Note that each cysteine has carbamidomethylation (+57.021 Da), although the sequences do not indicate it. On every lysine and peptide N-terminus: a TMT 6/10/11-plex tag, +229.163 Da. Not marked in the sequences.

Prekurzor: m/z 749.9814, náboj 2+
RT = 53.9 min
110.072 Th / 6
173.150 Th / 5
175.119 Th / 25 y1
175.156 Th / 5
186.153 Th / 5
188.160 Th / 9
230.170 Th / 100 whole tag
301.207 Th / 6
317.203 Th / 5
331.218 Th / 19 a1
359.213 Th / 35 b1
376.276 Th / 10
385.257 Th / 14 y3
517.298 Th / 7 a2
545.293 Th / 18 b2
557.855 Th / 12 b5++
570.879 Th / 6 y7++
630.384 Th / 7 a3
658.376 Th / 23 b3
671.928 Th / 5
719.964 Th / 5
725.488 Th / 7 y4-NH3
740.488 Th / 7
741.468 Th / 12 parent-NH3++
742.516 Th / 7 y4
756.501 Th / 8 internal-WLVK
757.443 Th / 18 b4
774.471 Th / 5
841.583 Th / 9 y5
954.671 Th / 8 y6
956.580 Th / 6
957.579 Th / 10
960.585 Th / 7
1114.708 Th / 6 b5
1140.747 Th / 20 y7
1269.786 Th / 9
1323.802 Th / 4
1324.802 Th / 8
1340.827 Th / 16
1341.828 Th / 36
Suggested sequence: EWLVKPIR
Assignment confidence: confident
PTMs: only the fixed ones | Error: +3.0 ppm | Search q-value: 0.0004 | Protein: Titin (Ttn, A2ASS6) | Precursor neutral mass: 1497.948 Da | Stretches of unproven order: P6-I7

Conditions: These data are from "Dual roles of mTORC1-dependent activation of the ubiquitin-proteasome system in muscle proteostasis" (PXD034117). organism=Mus musculus. Experimental condition: material: skeletal muscle. The proteins were cleaved with trypsin. The peptides were measured on Q Exactive HF.